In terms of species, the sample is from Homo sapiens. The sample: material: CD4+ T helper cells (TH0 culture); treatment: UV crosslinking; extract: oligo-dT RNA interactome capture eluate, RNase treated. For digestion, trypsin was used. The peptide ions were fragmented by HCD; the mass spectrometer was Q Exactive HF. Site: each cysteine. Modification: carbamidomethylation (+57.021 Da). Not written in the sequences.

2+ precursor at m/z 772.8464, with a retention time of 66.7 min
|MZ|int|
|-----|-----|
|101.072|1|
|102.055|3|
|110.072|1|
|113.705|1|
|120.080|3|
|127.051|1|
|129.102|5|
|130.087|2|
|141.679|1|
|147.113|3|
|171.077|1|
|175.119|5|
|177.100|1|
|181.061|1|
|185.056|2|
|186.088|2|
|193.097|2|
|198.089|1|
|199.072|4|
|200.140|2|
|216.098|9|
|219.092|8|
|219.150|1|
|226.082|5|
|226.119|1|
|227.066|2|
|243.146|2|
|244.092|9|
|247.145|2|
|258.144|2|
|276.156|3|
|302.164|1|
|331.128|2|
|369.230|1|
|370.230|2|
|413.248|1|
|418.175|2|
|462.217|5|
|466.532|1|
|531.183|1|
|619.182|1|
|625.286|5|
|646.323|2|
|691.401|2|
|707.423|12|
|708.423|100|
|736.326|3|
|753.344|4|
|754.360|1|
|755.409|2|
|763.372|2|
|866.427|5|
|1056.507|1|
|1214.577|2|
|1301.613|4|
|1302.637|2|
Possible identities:
  NESGTW[+3.9949]IQYGEEK (prob. 0.90)
Cleavages seen: 9 of 12 | Source protein: Zinc finger CCCH-type antiviral protein 1 (ZC3HAV1, Q7Z2W4) | Residues: 613-625 | Measured neutral mass: 1543.678 Da | Residues the ladder does not order: N1-E2, G4-T5, G10-E11
Assignments: imm(Q) (101.07) | imm(E) (102.06) | y1-18 (129.10) | y1-17 (130.09) | y1 (147.11) | a2 (216.10) | b2-18 (226.08) | b2-17 (227.07) | b2 (244.09) | y2-18 (258.14) | y2 (276.16) | b3 (331.13) | y4 (462.22) | y5 (625.29) | y6-17 (736.33) | y6 (753.34) | y7 (866.43) | y8 (1056.51) | y10 (1214.58) | y11 (1301.61)